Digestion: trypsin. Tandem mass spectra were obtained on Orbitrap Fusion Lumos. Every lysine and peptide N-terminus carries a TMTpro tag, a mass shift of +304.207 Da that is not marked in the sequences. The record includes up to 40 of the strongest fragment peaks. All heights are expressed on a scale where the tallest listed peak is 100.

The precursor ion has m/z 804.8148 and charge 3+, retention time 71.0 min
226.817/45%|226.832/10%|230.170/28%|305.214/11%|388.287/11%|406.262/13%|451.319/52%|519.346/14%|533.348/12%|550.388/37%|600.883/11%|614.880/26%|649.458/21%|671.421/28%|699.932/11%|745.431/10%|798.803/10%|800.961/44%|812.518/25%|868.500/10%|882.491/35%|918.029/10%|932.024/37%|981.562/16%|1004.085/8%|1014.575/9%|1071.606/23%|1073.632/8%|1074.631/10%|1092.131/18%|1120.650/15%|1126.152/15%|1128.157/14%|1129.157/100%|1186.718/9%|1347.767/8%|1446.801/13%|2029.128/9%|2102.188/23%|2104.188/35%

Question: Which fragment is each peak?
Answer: y(1) 451.319; b(9)(2+) 800.961; b(11)(2+) 932.024; y(2) 550.388; b(10)(2+) 882.491; b(6)(2+) 671.421; b(5)(2+) 614.880; y(4) 812.518; y(7) 1071.606; y(3) 649.458; b(12)(2+) 981.562; b(2) 519.346; b(1) 406.262; b(4)(2+) 533.348; cleaved tag 305.214; b(7)(2+) 699.932; precursor-H2O(3+) 798.803; y(6) 1014.575; y(12)(2+) 1004.085

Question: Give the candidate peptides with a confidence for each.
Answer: TINKYLGSDYVVK
Confidence: 0.99
Other contenders: none close

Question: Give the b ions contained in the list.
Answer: b1, b2, b4, b5, b6, b7, b9, b10, b11 and b12.

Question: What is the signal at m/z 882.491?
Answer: The peak at m/z 882.491 is the ion b(10)(2+), which here means the first 10 residues (TINKYLGSDY), charge 2+.